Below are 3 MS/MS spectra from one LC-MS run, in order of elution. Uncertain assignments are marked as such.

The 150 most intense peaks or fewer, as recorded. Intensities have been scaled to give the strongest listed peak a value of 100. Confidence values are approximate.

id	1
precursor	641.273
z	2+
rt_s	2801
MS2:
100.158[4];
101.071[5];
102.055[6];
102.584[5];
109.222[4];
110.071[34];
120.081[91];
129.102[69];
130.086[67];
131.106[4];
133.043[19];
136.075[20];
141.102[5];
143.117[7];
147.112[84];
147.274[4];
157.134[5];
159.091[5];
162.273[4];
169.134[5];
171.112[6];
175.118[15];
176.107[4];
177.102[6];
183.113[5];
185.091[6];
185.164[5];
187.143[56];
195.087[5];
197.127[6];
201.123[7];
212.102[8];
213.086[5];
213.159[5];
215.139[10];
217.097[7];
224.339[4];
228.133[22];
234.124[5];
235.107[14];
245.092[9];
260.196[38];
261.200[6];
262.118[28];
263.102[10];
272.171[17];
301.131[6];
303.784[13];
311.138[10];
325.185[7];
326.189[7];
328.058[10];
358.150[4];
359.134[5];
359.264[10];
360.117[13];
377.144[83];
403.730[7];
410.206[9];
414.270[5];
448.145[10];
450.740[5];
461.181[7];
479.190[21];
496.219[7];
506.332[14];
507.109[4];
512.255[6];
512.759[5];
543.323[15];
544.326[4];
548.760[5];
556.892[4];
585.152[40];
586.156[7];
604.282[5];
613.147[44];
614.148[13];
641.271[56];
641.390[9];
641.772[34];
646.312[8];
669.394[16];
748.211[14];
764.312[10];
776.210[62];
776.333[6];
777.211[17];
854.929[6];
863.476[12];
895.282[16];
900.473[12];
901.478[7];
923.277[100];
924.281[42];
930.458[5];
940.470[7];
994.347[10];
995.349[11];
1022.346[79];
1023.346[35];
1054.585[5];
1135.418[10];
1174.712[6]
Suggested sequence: C(+39.99)DC(+57.02)GHYFVIK
Confidence: likely
Peak annotations: 110.07 = imm H; 120.08 = imm F; 129.10 = y1-18; 130.09 = y1-17; 133.04 = imm C(cam); 136.08 = imm Y; 147.11 = y1; 185.16 = int. VI-28; 195.09 = int. GH; 213.16 = int. VI; 260.20 = y2; 261.20 = y2 13C; 301.13 = int. HY; 311.14 = int. YF; 358.15 = int. GHY; 359.26 = y3; 403.73 = y6^2; 410.21 = int. YFV; 506.33 = y4; 512.26 = y8^2; 512.76 = y8^2 13C; 585.15 = a5; 586.16 = a5 13C; 613.15 = b5; 614.15 = b5 13C; 641.27 = p^2; 641.77 = p^2 13C; 669.39 = y5; 748.21 = a6; 776.21 = b6; 777.21 = b6 13C; 863.48 = y7; 895.28 = a7; 923.28 = b7; 924.28 = b7 13C; 994.35 = a8; 995.35 = a8 13C; 1022.35 = b8; 1023.35 = b8 13C

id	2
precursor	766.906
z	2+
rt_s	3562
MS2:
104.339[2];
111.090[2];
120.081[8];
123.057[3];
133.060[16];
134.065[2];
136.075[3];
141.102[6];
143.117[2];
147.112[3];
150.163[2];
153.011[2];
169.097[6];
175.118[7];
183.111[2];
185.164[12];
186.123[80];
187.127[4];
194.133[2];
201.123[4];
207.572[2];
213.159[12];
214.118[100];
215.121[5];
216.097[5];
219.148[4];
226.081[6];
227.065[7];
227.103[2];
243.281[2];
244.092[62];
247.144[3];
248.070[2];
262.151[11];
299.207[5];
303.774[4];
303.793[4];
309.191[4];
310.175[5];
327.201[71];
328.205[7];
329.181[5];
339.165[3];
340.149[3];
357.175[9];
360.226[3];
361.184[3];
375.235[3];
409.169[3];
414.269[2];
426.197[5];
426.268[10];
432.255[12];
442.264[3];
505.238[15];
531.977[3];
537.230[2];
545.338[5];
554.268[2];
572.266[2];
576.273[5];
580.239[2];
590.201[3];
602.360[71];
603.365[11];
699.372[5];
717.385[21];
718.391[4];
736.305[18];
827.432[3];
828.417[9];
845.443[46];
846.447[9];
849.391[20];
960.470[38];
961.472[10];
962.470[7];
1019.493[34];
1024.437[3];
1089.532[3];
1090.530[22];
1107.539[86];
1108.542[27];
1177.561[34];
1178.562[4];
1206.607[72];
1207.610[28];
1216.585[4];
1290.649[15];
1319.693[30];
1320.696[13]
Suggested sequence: NVIVFDQN(+0.98)GIGISR
Confidence: confident
Bonds covered: 12 of 13
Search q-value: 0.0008
From protein: Endothelin-converting enzyme homolog isoform X1 (LOC116305239, A0A6P8IYD3)
Peak annotations: 120.08 = imm F; 175.12 = y1; 183.11 = int. IS-18; 185.16 = int. VI-28; 186.12 = a2; 187.13 = a2 13C; 201.12 = int. IS; 213.16 = int. VI; 214.12 = b2; 215.12 = b2 13C; 216.10 = int. DQ-28; 219.15 = int. VF-28; 244.09 = int. DQ; 247.14 = int. VF; 262.15 = y2; 299.21 = a3; 309.19 = b3-18; 310.18 = b3-17; 327.20 = b3; 328.21 = b3 13C; 360.23 = int. IVF; 375.24 = y3; 426.27 = b4; 432.26 = y4; 545.34 = y5; 554.27 = y10^2; 602.36 = y6; 603.37 = y6 13C; 699.37 = y7-18; 717.39 = y7; 718.39 = y7 13C; 827.43 = y8-18; 828.42 = y8-17; 845.44 = y8; 846.45 = y8 13C; 960.47 = y9; 961.47 = y9 13C; 962.47 = y9 13C2; 1089.53 = y10-18; 1107.54 = y10; 1108.54 = y10 13C; 1206.61 = y11; 1207.61 = y11 13C; 1319.69 = y12; 1320.70 = y12 13C

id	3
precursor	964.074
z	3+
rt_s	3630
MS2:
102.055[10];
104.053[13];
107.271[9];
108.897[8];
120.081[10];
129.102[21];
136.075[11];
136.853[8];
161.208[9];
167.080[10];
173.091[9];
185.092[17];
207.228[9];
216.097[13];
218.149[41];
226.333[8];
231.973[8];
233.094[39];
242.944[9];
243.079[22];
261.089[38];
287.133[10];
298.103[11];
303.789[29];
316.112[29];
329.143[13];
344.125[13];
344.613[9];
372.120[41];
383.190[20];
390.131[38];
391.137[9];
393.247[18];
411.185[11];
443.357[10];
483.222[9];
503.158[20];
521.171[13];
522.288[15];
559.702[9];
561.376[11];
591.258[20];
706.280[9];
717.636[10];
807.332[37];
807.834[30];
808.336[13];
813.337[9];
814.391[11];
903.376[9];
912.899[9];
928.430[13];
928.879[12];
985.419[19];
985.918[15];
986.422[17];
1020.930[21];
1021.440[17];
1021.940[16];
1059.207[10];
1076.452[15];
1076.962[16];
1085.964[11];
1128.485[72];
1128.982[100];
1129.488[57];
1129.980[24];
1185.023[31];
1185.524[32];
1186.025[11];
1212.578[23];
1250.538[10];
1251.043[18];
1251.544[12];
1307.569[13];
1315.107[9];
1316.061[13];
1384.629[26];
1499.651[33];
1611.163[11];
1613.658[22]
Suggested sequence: EMEMISQALQN(+0.98)PNRFDYDDEEDAK with an M+1 precursor
Confidence: likely
Runners-up: EMEMISQALQ(+0.98)NPNRFDYDDEEDAK with an M+1 precursor (unlikely)
From protein: Uncharacterized protein LOC116287130 isoform X1 (LOC116287130, A0A6P8HAV6)
Peak annotations, taking the likeliest candidate: 102.06 = a1; 104.05 = imm M; 120.08 = imm F; 129.10 = y1-18; 136.08 = imm Y; 216.10 = int. SQ; 218.15 = y2; 233.09 = a2; 243.08 = b2-18; 261.09 = b2; 287.13 = y5-18^2; 298.10 = int. EDA-18; 316.11 = int. EDA; 372.12 = b3-18; 390.13 = b3; 391.14 = b3 13C; 503.16 = b4-18; 521.17 = b4; 591.26 = y5; 706.28 = y6; 807.33 = y13^2; 807.83 = y13^2 13C; 808.34 = y13^2 13C2; 928.88 = y15^2; 985.42 = y16^2; 985.92 = y16^2 13C; 986.42 = y16^2 13C2; 1020.93 = y17^2; 1021.44 = y17^2 13C; 1021.94 = y17^2 13C2; 1076.45 = y18-17^2; 1076.96 = y18-17^2 13C; 1128.49 = y19^2; 1128.98 = y19^2 13C; 1129.49 = y19^2 13C2; 1129.98 = y19^2 13C3; 1185.02 = y20^2; 1185.52 = y20^2 13C; 1186.03 = y20^2 13C2; 1250.54 = y21^2; 1251.04 = y21^2 13C; 1251.54 = y21^2 13C2; 1613.66 = y13

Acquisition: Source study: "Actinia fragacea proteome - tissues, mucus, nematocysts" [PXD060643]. Taxon: Actinia fragacea. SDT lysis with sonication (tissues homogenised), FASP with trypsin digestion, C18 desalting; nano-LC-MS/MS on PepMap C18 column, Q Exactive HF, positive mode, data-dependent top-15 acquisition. Protease used: trypsin. Instrument: Q Exactive HF, HCD.